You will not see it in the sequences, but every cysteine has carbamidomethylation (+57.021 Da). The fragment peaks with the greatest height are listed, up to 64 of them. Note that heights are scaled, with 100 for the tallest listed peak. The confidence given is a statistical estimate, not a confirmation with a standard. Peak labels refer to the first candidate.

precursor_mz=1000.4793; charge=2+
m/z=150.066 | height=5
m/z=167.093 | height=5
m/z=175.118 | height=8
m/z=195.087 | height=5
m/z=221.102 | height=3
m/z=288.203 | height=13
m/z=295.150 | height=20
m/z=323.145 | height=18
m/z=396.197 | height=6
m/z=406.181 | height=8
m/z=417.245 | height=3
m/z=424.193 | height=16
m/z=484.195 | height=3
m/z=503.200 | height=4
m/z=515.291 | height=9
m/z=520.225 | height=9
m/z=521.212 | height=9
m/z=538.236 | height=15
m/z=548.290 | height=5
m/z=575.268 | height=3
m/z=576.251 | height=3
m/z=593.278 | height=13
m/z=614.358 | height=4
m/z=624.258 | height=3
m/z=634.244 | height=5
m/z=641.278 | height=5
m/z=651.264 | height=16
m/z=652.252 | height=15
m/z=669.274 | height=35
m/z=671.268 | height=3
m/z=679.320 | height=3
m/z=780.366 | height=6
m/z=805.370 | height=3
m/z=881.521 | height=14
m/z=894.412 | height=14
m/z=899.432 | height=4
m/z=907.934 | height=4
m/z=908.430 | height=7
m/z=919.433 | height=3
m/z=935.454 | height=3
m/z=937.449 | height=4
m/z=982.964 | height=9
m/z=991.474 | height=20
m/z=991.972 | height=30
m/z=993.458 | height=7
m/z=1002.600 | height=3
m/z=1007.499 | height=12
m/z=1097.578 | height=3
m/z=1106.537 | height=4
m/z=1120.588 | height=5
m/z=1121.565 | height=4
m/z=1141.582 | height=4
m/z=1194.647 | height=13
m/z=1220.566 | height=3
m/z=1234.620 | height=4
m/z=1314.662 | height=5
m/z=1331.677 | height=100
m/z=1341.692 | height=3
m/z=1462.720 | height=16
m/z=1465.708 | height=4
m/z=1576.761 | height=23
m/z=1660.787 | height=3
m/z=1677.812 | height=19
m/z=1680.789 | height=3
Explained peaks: [(167.09, "internal GH-CO"), (175.12, "y1"), (195.09, "internal GH"), (288.20, "y2"), (295.15, "a4"), (323.15, "b4"), (396.20, "a5"), (406.18, "b5-H2O"), (417.25, "y3"), (424.19, "b5"), (484.20, "internal HTNM"), (520.23, "b6-H2O"), (521.21, "b6-NH3"), (538.24, "b6"), (548.29, "y4"), (641.28, "a7"), (651.26, "b7-H2O"), (652.25, "b7-NH3"), (669.27, "b7"), (679.32, "y5"), (780.37, "y6"), (894.41, "y7"), (899.43, "y15-NH3(2+)"), (907.93, "y15(2+)"), (908.43, "y15(2+)+i"), (991.47, "precursor-H2O(2+)"), (991.97, "precursor-NH3(2+)"), (993.46, "b10"), (1007.50, "y8"), (1106.54, "b11"), (1120.59, "y9"), (1220.57, "b12"), (1234.62, "y10"), (1314.66, "y11-NH3"), (1331.68, "y11"), (1462.72, "y12"), (1576.76, "y13"), (1660.79, "y14-NH3"), (1677.81, "y14")]
Possible peptides:
1. GAGHTNMPNLLNTMMELR (99%)
PTMs: none | Chemical formula: C82H138N26O26S3 | Calculated monoisotopic mass: 1998.9438 Da | Precursor mass error: +0.1 ppm | Explained intensity: 79% | Protein's organism: Homo sapiens | Precursor neutral mass: 1998.944 Da | Order not fixed by the main ion series: G1-G3

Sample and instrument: This one is from Homo sapiens. The sample: strain: K562; treatment: none (nuclear proteome); extract: nuclear extract, FASP digest; method: label-free, SAX fractionation; fraction: SAX pH 8. The protease used was trypsin. Peptides were fragmented with HCD.